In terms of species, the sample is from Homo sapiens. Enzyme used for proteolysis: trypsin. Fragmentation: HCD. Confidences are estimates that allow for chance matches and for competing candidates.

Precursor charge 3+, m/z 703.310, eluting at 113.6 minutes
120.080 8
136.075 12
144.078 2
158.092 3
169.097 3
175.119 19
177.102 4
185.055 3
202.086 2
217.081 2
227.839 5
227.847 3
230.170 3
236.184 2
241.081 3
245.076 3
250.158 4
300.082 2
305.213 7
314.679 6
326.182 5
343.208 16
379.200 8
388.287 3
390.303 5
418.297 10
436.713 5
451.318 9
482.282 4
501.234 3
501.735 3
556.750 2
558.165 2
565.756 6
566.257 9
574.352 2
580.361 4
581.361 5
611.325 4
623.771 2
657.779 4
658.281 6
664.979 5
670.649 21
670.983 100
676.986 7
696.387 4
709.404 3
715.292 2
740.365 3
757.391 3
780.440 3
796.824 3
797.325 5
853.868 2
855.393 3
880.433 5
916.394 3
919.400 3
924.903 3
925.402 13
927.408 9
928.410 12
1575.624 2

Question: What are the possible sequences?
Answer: {"(tmtpro)-LYDS(ph)DEEDEERPAR": "99%"}

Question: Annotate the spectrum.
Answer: 136.075: immonium Y, 158.092: y(1)-NH3, 175.119: y(1), 250.158: y(4) 2+, 305.213: tag ion, 314.679: y(5) 2+, 326.182: y(3)-NH3, 343.208: y(3), 379.200: y(6) 2+, 390.303: a(1), 418.297: b(1), 436.713: y(7) 2+, 482.282: y(4)-NH3, 501.234: y(8) 2+, 501.735: y(8) 2+ 13C, 556.750: y(9)-H2O 2+, 565.756: y(9) 2+, 581.361: b(2), 611.325: y(5)-NH3, 657.779: y(11)-H3PO4 2+, 658.281: y(11)-H3PO4 2+ 13C, 670.649: precursor-H3PO4 3+, 696.387: b(3), 715.292: y(12)-H3PO4 2+, 740.365: y(6)-NH3, 757.391: y(6), 796.824: y(13)-H3PO4 2+, 797.325: y(13)-H3PO4 2+ 13C, 855.393: y(7)-NH3, 880.433: b(5)-H3PO4

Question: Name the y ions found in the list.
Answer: y1, y3, y4, y5, y6, y7, y8 and y9.

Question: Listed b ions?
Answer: b1, b2 and b3.